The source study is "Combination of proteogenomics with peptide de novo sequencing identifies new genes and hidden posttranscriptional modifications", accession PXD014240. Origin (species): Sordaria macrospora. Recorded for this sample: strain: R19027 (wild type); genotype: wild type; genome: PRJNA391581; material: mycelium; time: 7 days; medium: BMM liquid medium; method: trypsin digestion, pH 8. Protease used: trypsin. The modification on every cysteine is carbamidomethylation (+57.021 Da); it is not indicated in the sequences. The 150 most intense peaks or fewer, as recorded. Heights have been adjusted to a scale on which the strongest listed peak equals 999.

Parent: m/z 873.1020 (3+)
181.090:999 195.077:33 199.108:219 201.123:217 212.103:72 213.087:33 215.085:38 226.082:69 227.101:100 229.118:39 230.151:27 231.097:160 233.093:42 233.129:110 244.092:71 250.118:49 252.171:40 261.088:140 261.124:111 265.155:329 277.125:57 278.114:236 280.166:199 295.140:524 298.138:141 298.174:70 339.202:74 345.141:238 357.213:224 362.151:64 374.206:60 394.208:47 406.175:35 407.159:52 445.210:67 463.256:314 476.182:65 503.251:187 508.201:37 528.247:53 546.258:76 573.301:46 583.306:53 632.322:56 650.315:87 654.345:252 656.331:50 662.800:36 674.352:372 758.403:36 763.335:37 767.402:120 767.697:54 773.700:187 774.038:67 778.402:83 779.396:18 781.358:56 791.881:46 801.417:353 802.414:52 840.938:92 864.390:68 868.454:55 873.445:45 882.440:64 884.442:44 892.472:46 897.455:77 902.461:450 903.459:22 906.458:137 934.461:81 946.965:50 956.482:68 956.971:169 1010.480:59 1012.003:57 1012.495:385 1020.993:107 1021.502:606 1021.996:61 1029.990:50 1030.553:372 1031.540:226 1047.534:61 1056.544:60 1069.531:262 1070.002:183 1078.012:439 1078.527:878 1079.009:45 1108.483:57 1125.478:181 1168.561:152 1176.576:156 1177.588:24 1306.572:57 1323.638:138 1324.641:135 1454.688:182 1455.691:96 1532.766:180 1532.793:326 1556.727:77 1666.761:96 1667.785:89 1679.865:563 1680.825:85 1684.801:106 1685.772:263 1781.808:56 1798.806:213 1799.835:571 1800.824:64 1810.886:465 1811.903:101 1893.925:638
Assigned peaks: 201.123 is a2 | 229.118 is b2 | 265.155 is y2 | 280.166 is int(PTV-H2O) | 298.138 is int(PEA) | 298.174 is int(PTV) | 339.202 is b3-H2O | 345.141 is int(TEN) | 357.213 is b3 | 374.206 is int(PYL) | 445.210 is int(PEAF) | 463.256 is y4 | 476.182 is int(MTEN) | 503.251 is int(PYLE) | 546.258 is int(PEAFT) | 583.306 is b5 | 650.315 is int(PYLEF) | 654.345 is b6 | 674.352 is int(PEAFTK) | 781.358 is int(PYLEFM) | 801.417 is b7 | 802.414 is b7 M+1 | 884.442 is b8-H2O | 897.455 is b15-NH3 2+ | 902.461 is b8 | 903.459 is b8 M+1 | 956.482 is b16 2+ | 1012.003 is b17-H2O 2+ | 1012.495 is b17-NH3 2+ | 1020.993 is b17 2+ | 1030.553 is b9 | 1078.012 is b18 2+ | 1168.561 is b20-NH3 2+ | 1532.793 is b13 | 1679.865 is b14 | 1799.835 is y15-NH3 | 1800.824 is y15-NH3 M+1 | 1810.886 is b15 | 1811.903 is b15 M+1 | 1893.925 is b16-H2O
Best candidate: DLKPEAFTKPYLEFMTENPTVF
Assignment confidence: 99%
Runners-up: none found
Elemental formula: C123H181N25O36S | Theoretical neutral mass: 2616.2822 Da | Intensity explained: 46% | Cleavages seen: 14 of 21 | Order not fixed by the main ion series: D1-L2, P4-E5, P10-E13, P19-T20, V21-F22